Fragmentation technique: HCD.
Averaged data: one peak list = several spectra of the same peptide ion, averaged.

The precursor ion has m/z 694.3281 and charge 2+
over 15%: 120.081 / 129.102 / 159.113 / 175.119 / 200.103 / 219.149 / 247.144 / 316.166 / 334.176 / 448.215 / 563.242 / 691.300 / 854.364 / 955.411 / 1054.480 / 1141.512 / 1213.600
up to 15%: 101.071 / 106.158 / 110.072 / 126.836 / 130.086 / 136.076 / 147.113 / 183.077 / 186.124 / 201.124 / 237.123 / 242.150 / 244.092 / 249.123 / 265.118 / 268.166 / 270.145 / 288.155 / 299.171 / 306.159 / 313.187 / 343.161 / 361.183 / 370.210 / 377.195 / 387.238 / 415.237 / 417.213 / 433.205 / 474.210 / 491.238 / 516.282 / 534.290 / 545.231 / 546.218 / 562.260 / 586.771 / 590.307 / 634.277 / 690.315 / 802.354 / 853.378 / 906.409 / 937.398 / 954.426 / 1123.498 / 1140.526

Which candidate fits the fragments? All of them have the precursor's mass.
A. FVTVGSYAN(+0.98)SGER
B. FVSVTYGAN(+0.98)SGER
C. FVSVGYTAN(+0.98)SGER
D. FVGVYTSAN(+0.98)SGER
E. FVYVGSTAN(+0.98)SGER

Choice B, FVSVTYGAN(+0.98)SGER.

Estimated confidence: 0.99
Explained peaks: 175.119 y1 | 361.183 y3 | 448.215 y4 | 563.242 y5 | 634.277 y6 | 691.300 y7 | 854.364 y8 | 955.411 y9 | 1054.480 y10 | 1141.512 y11 | 247.144 b2 | 334.176 b3 | 534.290 b5 | 545.231 y5-18 | 546.218 y5-17 | 937.398 y9-18 | 1123.498 y11-18 | 562.260 y11-18^2 | 316.166 b3-18 | 415.237 b4-18 | 516.282 b5-18 | 219.149 a2 | 201.124 internal VT | 237.123 internal TY-28 | 244.092 internal GAN(+0.98) | 265.118 internal TY | 270.145 internal SVT-18 | 288.155 internal SVT | 120.081 immonium F | 136.076 immonium Y